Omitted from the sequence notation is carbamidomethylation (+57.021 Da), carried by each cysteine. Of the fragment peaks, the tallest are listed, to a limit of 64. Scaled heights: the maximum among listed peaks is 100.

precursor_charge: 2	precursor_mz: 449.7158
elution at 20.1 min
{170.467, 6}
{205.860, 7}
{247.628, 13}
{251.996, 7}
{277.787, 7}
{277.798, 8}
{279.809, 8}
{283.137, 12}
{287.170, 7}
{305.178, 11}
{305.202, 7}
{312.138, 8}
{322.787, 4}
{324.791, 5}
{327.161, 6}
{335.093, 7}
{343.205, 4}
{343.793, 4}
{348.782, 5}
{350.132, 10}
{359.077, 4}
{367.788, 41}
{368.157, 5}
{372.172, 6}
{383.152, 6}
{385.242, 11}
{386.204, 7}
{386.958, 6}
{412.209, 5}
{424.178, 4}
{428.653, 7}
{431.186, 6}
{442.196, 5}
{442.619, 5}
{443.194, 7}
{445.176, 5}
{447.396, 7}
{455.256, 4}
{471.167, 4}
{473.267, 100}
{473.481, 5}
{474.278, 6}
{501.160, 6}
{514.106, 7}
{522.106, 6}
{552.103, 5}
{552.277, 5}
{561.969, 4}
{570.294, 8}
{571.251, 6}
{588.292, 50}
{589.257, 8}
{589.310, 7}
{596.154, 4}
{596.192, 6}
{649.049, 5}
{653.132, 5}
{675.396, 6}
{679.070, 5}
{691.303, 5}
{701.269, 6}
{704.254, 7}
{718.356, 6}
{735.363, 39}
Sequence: YFDPATGK [firm]
PTMs: none
Calculated mass: 897.4232 Da
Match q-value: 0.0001
Source protein: Elongation factor 2 (EEF2, Q3SYU2)
Taxon: Bos taurus
Neutral mass: 897.417 Da
Order not fixed by the main ion series: P4-A5, T6-K8
Peak identities: 305.18 (y3+), 473.27 (y5+), 588.29 (y6+), 735.36 (y7+), 287.17 (y3-H2O+), 455.26 (y5-H2O+), 570.29 (y6-H2O+)

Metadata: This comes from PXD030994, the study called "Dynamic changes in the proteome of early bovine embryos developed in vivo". Species sampled: Bos taurus. The digestion used trypsin. The measurements were made on timsTOF Pro.